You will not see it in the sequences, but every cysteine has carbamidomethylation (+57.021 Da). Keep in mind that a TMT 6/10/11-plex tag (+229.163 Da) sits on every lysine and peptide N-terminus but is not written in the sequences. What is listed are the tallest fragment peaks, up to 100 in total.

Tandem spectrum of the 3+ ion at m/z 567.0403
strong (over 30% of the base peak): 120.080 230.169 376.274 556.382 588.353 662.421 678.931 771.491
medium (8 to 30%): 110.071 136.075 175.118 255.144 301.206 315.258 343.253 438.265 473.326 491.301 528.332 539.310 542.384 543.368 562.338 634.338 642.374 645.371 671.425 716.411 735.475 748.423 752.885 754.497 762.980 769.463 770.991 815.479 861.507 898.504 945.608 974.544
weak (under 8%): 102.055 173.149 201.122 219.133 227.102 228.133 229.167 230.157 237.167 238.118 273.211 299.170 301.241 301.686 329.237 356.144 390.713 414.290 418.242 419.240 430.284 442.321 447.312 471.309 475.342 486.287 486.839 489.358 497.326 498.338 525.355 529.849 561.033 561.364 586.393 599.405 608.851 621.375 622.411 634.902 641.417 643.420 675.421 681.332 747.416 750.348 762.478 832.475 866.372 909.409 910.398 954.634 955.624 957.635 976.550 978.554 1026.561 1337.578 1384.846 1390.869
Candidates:
- IANLLKPDK (prob. 99%)
Modified residues: only the fixed ones
Calculated monoisotopic mass: 1698.1012 Da
Precursor mass error: -1.3 ppm
Bond coverage: 8 of 8
Protein: Cytosolic fatty-acid binding proteins domain-containing protein (RBP1, A0ABI7XRT8)
Taxon: Felis catus
Measured neutral mass: 1698.099 Da
Fragment assignments: y1 at 376.274, y2 at 491.301, y3 at 588.353, y4 at 945.608, y5²⁺ at 529.849, y6²⁺ at 586.393, y8²⁺ at 678.931, b1 at 343.253, b2 at 414.290, b3 at 528.332, b4 at 641.417, b5 at 754.497, b6²⁺ at 556.382, b8²⁺ at 662.421, y7-NH3²⁺ at 634.902, a1 at 315.258, precursor-H2O³⁺ at 561.033, precursor-NH3³⁺ at 561.364, ANL internal at 299.170, intact tag at 230.169

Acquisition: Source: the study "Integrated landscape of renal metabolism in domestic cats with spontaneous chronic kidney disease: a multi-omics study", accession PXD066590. The sample was sourced from Felis catus. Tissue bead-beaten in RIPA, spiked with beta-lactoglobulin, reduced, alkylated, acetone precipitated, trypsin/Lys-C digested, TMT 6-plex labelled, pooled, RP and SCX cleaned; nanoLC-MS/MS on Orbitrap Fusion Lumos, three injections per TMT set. The sample: material: kidney cortex. The protein sample was treated with trypsin for digestion. Instrument: Orbitrap Fusion Lumos.